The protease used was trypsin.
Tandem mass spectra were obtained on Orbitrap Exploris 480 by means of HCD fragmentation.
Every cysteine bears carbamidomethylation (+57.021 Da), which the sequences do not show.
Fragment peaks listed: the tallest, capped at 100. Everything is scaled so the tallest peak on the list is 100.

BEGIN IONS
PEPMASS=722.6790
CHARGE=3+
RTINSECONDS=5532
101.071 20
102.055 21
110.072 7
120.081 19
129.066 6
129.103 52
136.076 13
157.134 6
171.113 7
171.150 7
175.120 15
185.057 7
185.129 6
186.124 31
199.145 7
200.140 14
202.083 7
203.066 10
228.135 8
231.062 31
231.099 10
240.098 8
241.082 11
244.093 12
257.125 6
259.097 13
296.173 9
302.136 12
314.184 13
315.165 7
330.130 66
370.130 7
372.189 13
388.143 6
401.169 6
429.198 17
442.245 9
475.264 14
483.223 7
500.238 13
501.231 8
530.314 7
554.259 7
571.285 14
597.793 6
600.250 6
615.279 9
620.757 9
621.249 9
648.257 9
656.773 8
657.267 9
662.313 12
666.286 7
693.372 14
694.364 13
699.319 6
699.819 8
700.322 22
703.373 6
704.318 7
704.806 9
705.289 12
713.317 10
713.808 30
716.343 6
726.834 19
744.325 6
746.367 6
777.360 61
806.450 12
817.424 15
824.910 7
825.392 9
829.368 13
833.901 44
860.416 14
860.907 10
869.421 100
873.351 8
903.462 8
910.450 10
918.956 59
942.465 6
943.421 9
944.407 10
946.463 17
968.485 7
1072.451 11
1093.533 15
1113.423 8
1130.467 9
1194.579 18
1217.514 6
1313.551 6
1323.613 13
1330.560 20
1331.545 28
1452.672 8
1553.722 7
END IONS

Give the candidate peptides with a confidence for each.
DDVVALTEETFENEVGKDR
Match probability: 99%

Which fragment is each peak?
175.120 y1 | 475.264 y4 | 703.373 y6 | 817.424 y7 | 946.463 y8 | 1093.533 y9 | 1194.579 y10 | 597.793 y10²⁺ | 1323.613 y11 | 662.313 y11²⁺ | 1452.672 y12 | 726.834 y12²⁺ | 1553.722 y13 | 777.360 y13²⁺ | 833.901 y14²⁺ | 869.421 y15²⁺ | 918.956 y16²⁺ | 968.485 y17²⁺ | 231.062 b2 | 330.130 b3 | 429.198 b4 | 500.238 b5 | 860.416 y15-H2O²⁺ | 860.907 y15-NH3²⁺ | 910.450 y16-NH3²⁺ | 203.066 a2 | 302.136 a3 | 157.134 internal AL-CO | 171.113 internal VA | 171.150 internal VV-CO | 185.129 internal AL | 186.124 internal GK | 199.145 internal VV | 231.099 internal TE | 244.093 internal EN | 102.055 imm E | 120.081 imm F